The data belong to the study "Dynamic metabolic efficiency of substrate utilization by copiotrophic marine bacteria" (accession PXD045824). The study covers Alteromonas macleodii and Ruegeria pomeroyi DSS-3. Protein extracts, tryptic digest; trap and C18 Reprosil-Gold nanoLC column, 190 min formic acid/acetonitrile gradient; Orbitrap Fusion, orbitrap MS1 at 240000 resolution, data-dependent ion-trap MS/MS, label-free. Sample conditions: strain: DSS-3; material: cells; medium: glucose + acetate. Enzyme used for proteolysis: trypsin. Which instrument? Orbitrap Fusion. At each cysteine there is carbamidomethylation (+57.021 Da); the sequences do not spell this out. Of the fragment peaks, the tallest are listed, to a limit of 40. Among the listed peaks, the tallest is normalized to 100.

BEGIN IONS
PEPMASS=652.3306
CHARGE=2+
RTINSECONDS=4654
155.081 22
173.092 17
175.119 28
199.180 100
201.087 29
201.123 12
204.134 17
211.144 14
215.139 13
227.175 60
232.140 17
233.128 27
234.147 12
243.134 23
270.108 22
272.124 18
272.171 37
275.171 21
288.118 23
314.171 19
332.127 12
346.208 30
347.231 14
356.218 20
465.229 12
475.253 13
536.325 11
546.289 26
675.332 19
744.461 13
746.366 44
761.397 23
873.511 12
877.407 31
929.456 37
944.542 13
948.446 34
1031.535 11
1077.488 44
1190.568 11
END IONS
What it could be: {"ILEAMAEAEAAGK": "99%"}
Mods: none | Molecular formula: C55H94N14O20S | Precursor error: -1.8 ppm | Explained intensity: 61% | Bond coverage: 11 of 12 | Organism: Ruegeria pomeroyi | Order not shown by the fragments: G12-K13
Peak labels: {"y2+": 204.134, "y3+": 275.171, "y4+": 346.208, "y5+": 475.253, "y6+": 546.289, "y7+": 675.332, "y8+": 746.366, "y9+": 877.407, "y10+": 948.446, "y11+": 1077.488, "y12+": 1190.568, "b2+": 227.175, "b3+": 356.218, "a2+": 199.180, "int EA": 201.087, "int LE-CO": 215.139, "int LE": 243.134, "int AEA": 272.124, "int LEA": 314.171, "int EAM": 332.127}
Looks chimeric with: ATDAAEVQAVLSK/2 at m/z 651.85, with b2+ 173.092, b3+ 288.118, y3+ 347.231, y7+ 744.461, y9+ 944.542